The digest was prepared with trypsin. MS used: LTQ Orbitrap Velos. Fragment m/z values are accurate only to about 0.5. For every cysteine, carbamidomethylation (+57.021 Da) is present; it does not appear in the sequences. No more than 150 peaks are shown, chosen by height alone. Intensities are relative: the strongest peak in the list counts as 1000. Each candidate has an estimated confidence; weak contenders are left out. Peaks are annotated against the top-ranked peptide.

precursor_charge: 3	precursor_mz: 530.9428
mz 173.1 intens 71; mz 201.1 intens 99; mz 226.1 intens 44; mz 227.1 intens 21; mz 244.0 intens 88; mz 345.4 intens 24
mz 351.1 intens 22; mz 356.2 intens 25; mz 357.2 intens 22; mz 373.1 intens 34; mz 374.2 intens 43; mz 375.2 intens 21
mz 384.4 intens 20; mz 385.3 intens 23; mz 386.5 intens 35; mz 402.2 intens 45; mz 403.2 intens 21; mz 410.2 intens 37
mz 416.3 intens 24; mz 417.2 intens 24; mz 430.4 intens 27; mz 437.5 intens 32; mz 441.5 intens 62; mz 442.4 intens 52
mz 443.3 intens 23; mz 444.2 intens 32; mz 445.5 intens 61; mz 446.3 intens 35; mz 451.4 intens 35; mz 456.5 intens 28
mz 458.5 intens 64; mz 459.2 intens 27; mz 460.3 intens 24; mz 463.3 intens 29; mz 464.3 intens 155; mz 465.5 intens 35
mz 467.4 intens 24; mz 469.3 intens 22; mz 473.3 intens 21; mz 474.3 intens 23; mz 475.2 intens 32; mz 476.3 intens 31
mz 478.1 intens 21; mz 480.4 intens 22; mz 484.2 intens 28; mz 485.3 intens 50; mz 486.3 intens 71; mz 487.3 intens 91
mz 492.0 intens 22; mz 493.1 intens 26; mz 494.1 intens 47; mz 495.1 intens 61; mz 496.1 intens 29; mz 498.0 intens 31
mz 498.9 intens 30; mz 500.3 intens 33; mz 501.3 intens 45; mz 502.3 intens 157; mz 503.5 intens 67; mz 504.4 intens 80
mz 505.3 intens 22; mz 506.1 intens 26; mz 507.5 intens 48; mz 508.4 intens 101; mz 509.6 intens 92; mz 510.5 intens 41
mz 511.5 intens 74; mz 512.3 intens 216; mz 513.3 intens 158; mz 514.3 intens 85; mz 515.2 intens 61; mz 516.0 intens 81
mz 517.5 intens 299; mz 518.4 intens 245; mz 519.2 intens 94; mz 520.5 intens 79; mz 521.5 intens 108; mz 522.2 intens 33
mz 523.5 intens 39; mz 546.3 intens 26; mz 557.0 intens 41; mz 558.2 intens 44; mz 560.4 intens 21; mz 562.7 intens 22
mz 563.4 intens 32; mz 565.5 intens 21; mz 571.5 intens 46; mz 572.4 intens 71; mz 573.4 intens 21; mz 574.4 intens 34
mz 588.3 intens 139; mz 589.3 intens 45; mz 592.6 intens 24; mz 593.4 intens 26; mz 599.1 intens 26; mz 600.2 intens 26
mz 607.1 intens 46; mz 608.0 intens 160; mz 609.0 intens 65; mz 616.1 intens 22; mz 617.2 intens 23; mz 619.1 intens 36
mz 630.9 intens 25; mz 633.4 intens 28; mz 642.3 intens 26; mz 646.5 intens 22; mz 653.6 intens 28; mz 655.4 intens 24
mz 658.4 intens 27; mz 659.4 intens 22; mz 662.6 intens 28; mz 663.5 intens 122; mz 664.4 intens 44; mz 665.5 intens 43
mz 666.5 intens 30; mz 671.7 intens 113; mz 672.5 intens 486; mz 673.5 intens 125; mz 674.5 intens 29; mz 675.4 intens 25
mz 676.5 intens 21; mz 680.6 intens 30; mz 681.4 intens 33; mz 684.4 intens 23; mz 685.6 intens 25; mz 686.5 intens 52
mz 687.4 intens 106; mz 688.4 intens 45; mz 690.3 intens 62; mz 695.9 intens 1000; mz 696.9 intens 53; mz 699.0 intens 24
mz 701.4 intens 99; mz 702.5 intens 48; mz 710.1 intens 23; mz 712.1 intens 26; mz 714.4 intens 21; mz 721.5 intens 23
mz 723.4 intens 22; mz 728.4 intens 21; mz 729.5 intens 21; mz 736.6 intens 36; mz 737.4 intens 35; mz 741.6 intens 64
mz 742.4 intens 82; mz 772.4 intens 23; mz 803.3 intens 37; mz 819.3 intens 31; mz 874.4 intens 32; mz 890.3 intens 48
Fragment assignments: 374.2 y3 +LNK, 588.3 y5 +AE[+14.0157], 701.4 y6 +L, 772.4 y7 +A, 508.4 y9^2+ +NE, 695.9 y12^2+ +PMF, 201.1 b2 +TV, 690.3 b6, 502.3 b9^2+ +EAL, 244.0 y2-NH3, 589.3 y5 M+1, 702.5 y6 M+1
First choice: TVPMFNEALAE[+14.0157]LNK (prob. 0.85)
Molecular formula: C71H115N17O22S
Calculated mass: 1589.8123 Da
Error: -3.6 ppm
Intensity explained: 22%
Neutral mass: 1589.807 Da
Residues the ladder does not order: T1-V2, P3-F5, A10-E11, L12-K14